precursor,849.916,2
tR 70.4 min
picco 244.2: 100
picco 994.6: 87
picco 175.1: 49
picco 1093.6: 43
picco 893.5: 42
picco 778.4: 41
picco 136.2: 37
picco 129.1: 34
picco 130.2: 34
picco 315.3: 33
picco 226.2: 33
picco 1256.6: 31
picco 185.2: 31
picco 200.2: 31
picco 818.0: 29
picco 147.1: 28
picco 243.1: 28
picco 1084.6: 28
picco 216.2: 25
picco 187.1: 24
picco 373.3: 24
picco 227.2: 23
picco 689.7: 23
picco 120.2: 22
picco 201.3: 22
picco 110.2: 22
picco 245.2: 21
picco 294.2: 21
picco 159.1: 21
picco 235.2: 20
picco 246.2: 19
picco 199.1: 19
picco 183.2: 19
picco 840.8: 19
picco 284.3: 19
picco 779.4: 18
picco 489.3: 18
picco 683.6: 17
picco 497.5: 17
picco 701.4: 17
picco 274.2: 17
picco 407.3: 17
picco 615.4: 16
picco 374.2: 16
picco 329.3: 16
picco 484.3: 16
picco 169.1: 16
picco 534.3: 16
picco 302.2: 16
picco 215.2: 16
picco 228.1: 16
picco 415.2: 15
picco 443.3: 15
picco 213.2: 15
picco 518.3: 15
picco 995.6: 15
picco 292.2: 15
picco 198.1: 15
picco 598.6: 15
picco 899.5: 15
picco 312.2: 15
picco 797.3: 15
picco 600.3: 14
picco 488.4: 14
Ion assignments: 244.2 is b2 | 994.6 is y8 | 175.1 is y1 | 1093.6 is y9 | 893.5 is y7 | 778.4 is y6 | 136.2 is Y immonium | 315.3 is b3 | 226.2 is b2-H2O | 1256.6 is y10 | 1084.6 is b9 | 216.2 is a2 | 373.3 is y3 | 159.1 is W immonium | 779.4 is y6 M+1 | 274.2 is y2 | 615.4 is y5 | 484.3 is y4-NH3 | 415.2 is a4 | 443.3 is b4 | 995.6 is y8 M+1
Proposed peptide: GWAQYVTN(+0.98)YNQVVR, very likely
PTMs: deamidation on N8
Calculated monoisotopic mass: 1697.8162 Da
Intensity explained: 45%
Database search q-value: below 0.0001
Order taken from the database: G1-W2, N10-Q11

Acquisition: Derived from Salmonella phage SPN3US. Sample details: material: cells; medium: M9CA medium with glucose. Peptides were produced with trypsin as the protease. Measured on Orbitrap Fusion Lumos. Fragment m/z values are accurate only to about 0.5.